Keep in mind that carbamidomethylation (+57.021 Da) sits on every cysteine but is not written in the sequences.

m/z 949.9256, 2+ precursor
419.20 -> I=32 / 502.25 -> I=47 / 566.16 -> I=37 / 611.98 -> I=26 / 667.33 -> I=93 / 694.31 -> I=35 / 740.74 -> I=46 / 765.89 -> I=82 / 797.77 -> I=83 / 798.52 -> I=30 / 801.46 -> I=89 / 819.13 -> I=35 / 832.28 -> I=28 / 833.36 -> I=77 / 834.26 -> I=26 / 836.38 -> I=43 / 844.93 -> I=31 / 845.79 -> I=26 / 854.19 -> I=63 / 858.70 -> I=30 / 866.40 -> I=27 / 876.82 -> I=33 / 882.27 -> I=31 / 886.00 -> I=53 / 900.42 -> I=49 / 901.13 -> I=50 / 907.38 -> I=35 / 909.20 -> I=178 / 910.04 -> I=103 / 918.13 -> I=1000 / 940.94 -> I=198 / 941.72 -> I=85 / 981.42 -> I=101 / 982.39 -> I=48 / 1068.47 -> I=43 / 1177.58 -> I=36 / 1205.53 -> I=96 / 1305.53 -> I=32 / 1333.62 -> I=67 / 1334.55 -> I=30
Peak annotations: 419.20 y4; 566.16 y5; 694.31 y6; 836.38 y15++; 866.40 b8; 981.42 b9; 1068.47 b10; 1205.53 b11; 1333.62 b12; 667.33 b12++; 797.77 b14++; 833.36 b15++; 900.42 y8-H2O; 1177.58 a11; 940.94 prec-H2O++; 982.39 b9 M+1; 1334.55 b12 M+1
Hits:
1. RAETFGGFDSHQM(ox)NASK (almost certain, 99%)
Modified residues: oxidation on M13 | Chemical formula: C79H119N25O28S | Precursor mass error: -0.6 ppm | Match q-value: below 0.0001 | Taxon: Homo sapiens

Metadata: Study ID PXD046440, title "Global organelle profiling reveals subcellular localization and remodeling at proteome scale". The study covers Homo sapiens and Human coronavirus OC43. Sample details: strain: HEK293; material: cells. The peptides result from digestion with trypsin. These are HCD spectra acquired on Orbitrap Fusion Lumos. Low-resolution MS/MS; allow 0.5 m/z on fragment masses.